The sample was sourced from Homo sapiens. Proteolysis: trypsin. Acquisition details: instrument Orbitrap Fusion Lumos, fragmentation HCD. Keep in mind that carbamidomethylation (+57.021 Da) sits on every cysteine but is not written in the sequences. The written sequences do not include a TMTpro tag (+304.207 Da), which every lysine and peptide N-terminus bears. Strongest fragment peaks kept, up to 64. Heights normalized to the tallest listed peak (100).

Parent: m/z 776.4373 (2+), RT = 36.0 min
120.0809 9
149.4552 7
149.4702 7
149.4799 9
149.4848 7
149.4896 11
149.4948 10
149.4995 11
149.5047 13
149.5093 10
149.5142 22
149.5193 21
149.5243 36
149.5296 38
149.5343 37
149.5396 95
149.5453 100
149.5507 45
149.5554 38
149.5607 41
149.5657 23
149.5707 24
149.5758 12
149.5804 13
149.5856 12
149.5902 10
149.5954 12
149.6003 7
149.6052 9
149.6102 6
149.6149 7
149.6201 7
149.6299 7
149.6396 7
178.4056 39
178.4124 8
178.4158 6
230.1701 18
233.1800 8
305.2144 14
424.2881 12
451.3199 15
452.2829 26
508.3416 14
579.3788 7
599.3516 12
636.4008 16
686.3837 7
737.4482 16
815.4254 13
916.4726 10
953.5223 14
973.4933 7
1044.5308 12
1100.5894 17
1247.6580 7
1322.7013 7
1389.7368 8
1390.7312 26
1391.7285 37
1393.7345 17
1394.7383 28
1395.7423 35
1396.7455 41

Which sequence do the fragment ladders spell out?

Neutral precursor mass: 1550.860 Da, from m/z 776.4373 at charge 2+.

y-ion ladder, read starting at the C-terminus, from H2O plus a proton (19.018):
y1 451.3199: +432.3021 = K(+304.21)
y2 508.3416: +57.0217 = G
y3 579.3788: +71.0372 = A
y4 636.4008: +57.0220 = G
y5 737.4482: +101.0474 = T
y7 953.5223: +216.0741 = a gap consistent with D + T, or E + S
y8 1100.5894: +147.0671 = F
Remainder from the last y ion to MH+: 451.28 = F with the terminal +304.21

b ladder (N-terminus first), start = proton (1.007):
b1 452.2829: +451.2756 = F with the terminal +304.21
b2 599.3516: +147.0687 = F
b3 686.3837: +87.0321 = S
b4 815.4254: +129.0417 = E
b5 916.4726: +101.0472 = T
b6 973.4933: +57.0207 = G
b7 1044.5308: +71.0375 = A
Whole peptide (MH+, less water) minus the last b ion: 489.33 = a gap consistent with G + K(+304.21)

matched_peptide = FFSETGAGK; calculated_mass = 1550.859 Da.

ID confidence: 99%
Fragment matches:
451.3199  y1
508.3416  y2
579.3788  y3
636.4008  y4
737.4482  y5
953.5223  y7
1100.5894  y8
452.2829  b1
599.3516  b2
686.3837  b3
815.4254  b4
916.4726  b5
973.4933  b6
1044.5308  b7
424.2881  a1
120.0809  Imm-F
305.2144  whole tag